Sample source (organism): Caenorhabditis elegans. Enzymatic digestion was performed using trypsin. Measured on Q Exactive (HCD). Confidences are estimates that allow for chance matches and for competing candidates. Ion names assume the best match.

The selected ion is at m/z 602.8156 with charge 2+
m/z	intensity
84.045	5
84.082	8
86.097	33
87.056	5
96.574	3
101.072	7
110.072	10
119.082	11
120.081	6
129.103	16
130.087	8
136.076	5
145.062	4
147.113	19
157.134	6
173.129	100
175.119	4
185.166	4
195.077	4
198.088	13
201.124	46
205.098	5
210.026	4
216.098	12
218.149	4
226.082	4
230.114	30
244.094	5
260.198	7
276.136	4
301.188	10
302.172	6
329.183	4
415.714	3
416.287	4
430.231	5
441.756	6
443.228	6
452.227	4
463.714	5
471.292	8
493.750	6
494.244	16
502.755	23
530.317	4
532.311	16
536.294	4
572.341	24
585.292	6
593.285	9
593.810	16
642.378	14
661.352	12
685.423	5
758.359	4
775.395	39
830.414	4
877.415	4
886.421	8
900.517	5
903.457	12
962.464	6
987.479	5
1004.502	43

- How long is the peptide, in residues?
  11 residues.

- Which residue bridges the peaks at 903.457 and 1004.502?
  The gap is 101.045, which matches threonine (T), residue mass 101.048.

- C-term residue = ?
  Residue: lysine (K).

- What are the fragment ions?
  173.129 a(2), 201.124 b(2), 1004.502 y(9), 775.395 y(7), 86.097 immonium L/I, 230.114 TQ internal, 502.755 y(9)²⁺, 147.113 y(1), 593.810 parent-H2O²⁺, 532.311 y(5), 129.103 y(1)-H2O, 494.244 y(9)-NH3²⁺, 198.088 SQ-H2O internal, 903.457 y(8), 216.098 SQ internal, 661.352 y(6), 84.082 immonium K-NH3, 886.421 y(8)-NH3, 130.087 y(1)-NH3, 101.072 immonium Q, 260.198 y(2), 302.172 b(3), 493.750 y(9)-H2O²⁺, 443.228 y(8)-H2O²⁺, 244.094 NE internal, 987.479 y(9)-NH3, 84.045 immonium E-H2O, 430.231 b(4), 87.056 immonium N, 329.183 SQL internal, 145.062 GS internal, 452.227 y(8)²⁺, 226.082 NE-H2O internal

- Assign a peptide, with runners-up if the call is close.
  1) SITQNEGSQLK - 99%